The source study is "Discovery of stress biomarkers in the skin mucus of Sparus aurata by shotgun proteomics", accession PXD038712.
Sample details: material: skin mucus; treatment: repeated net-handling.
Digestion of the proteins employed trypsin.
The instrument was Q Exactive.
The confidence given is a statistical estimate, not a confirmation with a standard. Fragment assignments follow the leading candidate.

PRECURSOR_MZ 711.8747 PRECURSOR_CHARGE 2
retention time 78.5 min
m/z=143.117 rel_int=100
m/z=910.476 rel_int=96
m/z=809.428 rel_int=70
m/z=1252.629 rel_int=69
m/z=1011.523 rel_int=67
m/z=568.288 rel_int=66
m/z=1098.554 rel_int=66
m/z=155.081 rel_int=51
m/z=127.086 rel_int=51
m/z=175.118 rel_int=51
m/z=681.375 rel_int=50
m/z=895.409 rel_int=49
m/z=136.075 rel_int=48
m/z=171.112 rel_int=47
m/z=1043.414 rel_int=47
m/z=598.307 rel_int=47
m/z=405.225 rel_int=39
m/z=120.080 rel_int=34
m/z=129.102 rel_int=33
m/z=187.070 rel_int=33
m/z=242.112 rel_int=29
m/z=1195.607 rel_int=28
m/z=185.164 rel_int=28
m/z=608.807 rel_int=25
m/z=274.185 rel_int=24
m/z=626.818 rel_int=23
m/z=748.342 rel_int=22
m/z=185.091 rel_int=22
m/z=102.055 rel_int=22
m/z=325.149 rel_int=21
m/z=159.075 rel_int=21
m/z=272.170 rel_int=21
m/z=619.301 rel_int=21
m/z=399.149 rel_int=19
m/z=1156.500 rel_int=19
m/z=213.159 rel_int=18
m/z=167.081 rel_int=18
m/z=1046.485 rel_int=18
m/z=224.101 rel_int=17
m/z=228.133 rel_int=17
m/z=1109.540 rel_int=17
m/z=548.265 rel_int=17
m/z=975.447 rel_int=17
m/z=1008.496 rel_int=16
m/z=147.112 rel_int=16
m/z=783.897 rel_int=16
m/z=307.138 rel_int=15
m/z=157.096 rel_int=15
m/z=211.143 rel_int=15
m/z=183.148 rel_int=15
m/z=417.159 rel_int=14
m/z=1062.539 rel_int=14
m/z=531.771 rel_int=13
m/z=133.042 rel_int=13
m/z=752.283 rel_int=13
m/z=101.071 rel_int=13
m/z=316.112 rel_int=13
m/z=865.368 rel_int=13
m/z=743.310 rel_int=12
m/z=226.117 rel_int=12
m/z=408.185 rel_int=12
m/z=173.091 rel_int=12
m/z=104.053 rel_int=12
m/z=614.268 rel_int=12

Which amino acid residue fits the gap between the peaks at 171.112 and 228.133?
The residue matching the gap of 57.021 is glycine (G), residue mass 57.021.

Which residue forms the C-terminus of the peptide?
Arginine, i.e. R.

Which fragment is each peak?
175.118 y1+, 274.185 y2+, 405.225 y3+, 568.288 y4+, 681.375 y5+, 809.428 y6+, 910.476 y7+, 1011.523 y8+, 1098.554 y9+, 1195.607 y10+, 598.307 y10++, 1252.629 y11+, 626.818 y11++, 171.112 b2+, 228.133 b3+, 143.117 a2+, 127.086 int GP-CO, 129.102 int VG-CO, 155.081 int GP, 157.096 int VG, 167.081 int PS-H2O, 185.091 int PS, 224.101 int GPS-H2O, 242.112 int GPS, 101.071 imm Q, 104.053 imm M, 136.075 imm Y

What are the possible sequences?
AVGPSTTQLYMVR
ID confidence: high, 99%
Runners-up: none